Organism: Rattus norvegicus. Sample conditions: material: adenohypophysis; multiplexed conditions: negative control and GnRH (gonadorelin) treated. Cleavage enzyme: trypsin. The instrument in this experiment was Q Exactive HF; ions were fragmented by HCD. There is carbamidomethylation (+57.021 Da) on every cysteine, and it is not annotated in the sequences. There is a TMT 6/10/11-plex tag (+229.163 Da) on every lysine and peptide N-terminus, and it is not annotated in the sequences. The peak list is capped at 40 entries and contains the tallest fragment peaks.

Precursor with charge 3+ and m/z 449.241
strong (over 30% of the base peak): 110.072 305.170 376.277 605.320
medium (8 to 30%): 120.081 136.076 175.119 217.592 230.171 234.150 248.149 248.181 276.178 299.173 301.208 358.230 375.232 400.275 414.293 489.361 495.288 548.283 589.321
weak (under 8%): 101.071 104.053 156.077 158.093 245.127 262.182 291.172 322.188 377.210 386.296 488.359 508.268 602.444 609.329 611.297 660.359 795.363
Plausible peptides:
  ALHSDW[Dioxidation]LSR 90%
Mods: dioxidation on W6 | Molecular formula: C56[13C]4H93N16[15N]O18 | Theoretical neutral mass: 1344.6989 Da | Intensity explained: 41% | Bonds covered: 6 of 8 | Protein: N(4)-(Beta-N-acetylglucosaminyl)-L-asparaginase (Aga, P30919) | Taxon: Rattus norvegicus | Measured neutral mass: 1344.701 Da | Order not fixed by the main ion series: S4-D5, L7-S8
Matched peaks:
110.072: imm H
158.093: y1-17
175.119: y1
230.171: cleaved tag
245.127: y2-17
276.178: b3(2+)
301.208: b1
375.232: y3
377.210: b5(2+)
386.296: a2
414.293: b2
795.363: y6